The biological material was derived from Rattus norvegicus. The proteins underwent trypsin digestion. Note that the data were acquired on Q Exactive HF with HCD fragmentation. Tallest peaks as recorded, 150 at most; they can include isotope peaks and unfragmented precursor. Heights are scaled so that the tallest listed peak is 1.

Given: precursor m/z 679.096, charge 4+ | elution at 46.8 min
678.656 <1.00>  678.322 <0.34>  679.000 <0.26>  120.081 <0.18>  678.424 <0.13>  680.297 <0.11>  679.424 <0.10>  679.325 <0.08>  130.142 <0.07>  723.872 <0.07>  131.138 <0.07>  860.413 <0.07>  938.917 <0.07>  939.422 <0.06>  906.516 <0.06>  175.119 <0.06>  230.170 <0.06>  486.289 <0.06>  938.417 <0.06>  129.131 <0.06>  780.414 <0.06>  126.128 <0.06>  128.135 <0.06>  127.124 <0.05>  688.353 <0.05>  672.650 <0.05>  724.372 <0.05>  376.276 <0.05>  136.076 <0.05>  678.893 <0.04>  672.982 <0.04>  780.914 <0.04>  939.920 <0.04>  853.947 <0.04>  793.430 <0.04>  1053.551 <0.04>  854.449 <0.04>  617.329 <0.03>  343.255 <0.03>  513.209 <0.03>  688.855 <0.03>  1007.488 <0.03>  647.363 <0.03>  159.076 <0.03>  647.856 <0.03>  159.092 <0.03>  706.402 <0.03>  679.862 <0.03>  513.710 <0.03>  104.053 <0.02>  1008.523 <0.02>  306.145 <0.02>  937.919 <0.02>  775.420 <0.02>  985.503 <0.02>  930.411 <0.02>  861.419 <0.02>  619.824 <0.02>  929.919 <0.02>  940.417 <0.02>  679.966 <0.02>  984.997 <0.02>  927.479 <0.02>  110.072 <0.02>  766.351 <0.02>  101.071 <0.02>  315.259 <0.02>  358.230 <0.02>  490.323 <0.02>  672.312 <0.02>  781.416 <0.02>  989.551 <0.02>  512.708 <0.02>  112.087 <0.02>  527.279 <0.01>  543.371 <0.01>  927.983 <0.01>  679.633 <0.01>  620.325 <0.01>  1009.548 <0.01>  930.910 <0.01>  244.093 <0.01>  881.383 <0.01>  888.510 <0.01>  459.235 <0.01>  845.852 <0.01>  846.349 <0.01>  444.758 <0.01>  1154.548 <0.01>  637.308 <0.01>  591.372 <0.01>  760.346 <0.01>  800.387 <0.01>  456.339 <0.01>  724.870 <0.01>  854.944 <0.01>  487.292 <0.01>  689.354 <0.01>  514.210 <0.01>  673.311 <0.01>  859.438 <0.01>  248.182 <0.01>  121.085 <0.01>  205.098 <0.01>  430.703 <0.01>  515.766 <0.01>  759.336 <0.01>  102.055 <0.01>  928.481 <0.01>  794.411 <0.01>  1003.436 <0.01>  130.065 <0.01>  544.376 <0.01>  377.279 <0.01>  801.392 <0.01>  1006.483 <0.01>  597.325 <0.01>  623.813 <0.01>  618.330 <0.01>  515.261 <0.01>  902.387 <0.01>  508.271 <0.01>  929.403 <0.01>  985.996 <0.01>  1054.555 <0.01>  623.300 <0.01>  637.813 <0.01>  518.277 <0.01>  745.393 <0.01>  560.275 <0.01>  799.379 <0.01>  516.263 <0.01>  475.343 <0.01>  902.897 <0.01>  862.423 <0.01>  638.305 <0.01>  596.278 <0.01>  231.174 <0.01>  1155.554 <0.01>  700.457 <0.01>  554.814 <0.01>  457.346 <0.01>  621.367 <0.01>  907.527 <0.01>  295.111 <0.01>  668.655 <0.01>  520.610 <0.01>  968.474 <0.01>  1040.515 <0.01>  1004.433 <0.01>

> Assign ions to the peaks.
immonium Q = 101.071; immonium E = 102.055; immonium M = 104.053; immonium H = 110.072; immonium R-17 = 112.087; immonium F = 120.081; immonium F 13C = 121.085; reporter = 126.128; reporter = 127.124; reporter = 128.135; reporter = 129.131; reporter = 130.142; reporter = 131.138; immonium W = 159.092; y1 = 175.119; cleaved tag = 230.170; cleaved tag 13C = 231.174; internal-QD = 244.093; b1 = 358.230; y8^3 = 459.235; b2 = 486.289; b2 13C = 487.292; y3 = 508.271; y10^3 = 520.610; b3 = 617.329; b3 13C = 618.330; y7^2 = 619.824; y7^2 13C = 620.325; y4 = 637.308; y8^2 = 688.353; y8^2 13C = 688.855; y8^2 13C2 = 689.354; y9^2 = 723.872; y9^2 13C = 724.372; y9^2 13C2 = 724.870; b4 = 745.393; y5 = 766.351; y10^2 = 780.414; y10^2 13C = 780.914; y10^2 13C2 = 781.416; y11^2 = 853.947; y11^2 13C = 854.449; y11^2 13C2 = 854.944; b5 = 860.413; b5 13C = 861.419; b5 13C2 = 862.423; y6 = 881.383; y12^2 = 927.479; y12^2 13C = 927.983; y12^2 13C2 = 928.481; y13^2 = 984.997; y13^2 13C = 985.503; b6 = 1007.488; y14-17^2 = 1040.515; b7 = 1154.548; b7 13C = 1155.554

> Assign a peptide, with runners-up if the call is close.
- (tmt)-QQMQDFFLAHK(tmt)DEEWFR	0.99

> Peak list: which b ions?
b1, b2, b3, b4, b5, b6 and b7.

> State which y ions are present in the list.
y1, y3, y4, y5, y6, y7, y8, y9, y10, y11, y12 and y13.